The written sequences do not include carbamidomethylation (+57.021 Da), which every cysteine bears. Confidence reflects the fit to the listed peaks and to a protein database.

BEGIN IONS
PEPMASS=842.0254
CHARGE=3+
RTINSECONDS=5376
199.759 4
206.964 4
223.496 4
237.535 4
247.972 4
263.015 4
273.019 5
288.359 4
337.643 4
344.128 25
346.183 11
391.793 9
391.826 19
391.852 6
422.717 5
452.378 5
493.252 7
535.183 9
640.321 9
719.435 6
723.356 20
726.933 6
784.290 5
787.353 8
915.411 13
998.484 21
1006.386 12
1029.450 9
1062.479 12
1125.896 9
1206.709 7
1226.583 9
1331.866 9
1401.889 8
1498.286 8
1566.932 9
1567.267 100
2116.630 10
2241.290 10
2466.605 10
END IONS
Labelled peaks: 346.183 (y4), 493.252 (y5 +F), 640.321 (y6 +F), 787.353 (y7 +M[Oxidation]), 915.411 (y8 +Q), 1062.479 (y9 +F), 1006.386 (b11), 723.356 (y7-CH4SO), 998.484 (y9-CH4SO)
Interpretation: EGGVESGGM[Oxidation]ADPMDIFQM[Oxidation]FFGGGR, probability 85%; EGGVESGGMADPM[Oxidation]DIFQM[Oxidation]FFGGGR, probability 5%
The peaks do not settle the modification site.
Modified residues: oxidation on M9 and oxidation on M18 | Elemental formula: C107H158N28O37S3 | Theoretical neutral mass: 2523.0505 Da | Backbone bonds with an ion: 7 of 23 | Protein: Putative hsp40, subfamily A, members 1,2,4 (G4V805)

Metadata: The sample originates from Schistosoma mansoni. Experimental condition: material: esophageal fragment; time: adult, 45 days after mouse infection. Enzyme: trypsin.